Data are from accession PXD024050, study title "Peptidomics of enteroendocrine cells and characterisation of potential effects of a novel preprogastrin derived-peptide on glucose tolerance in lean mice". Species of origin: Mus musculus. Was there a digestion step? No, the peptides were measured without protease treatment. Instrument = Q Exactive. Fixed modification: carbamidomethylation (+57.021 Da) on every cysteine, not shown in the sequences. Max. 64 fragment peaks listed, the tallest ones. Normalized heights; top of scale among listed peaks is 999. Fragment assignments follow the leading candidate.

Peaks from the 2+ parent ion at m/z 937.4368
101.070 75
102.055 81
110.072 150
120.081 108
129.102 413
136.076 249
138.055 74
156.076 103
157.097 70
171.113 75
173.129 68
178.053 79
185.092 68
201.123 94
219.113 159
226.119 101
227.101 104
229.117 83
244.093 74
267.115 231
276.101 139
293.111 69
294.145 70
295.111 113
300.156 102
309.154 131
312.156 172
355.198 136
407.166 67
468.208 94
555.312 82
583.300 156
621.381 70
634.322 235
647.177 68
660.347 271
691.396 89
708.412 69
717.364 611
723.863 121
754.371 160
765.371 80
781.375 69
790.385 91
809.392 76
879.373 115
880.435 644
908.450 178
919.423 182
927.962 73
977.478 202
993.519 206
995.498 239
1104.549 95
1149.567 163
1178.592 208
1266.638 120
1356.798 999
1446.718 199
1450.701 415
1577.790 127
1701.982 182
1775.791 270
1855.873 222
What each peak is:
- 136.076: Y immonium
- 995.498: b(9)
- 977.478: b(9)-H2O
- 1149.567: b(11)
- 583.300: b(5)
- 110.072: H immonium
- 879.373: y(8)
- 120.081: F immonium
- 102.055: E immonium
- 809.392: b(7)
- 101.070: Q immonium
- 171.113: b(2)
- 293.111: y(2)-H2O
Putative IDs:
  AVQFHPEVSPGPTDTEY (prob. 0.90)
PTMs: none
Elemental formula: C84H120N20O29
Theoretical neutral mass: 1872.8530 Da
Error: +3.2 ppm
Matched intensity: 17%
Bonds covered: 5 of 16
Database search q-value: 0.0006
Protein's organism: Mus musculus
Precursor neutral mass: 1872.859 Da
Residues whose order the peaks leave open: A1-V2, Q3-H5, P6-E7, V8-S9, P10-G11, P12-Y17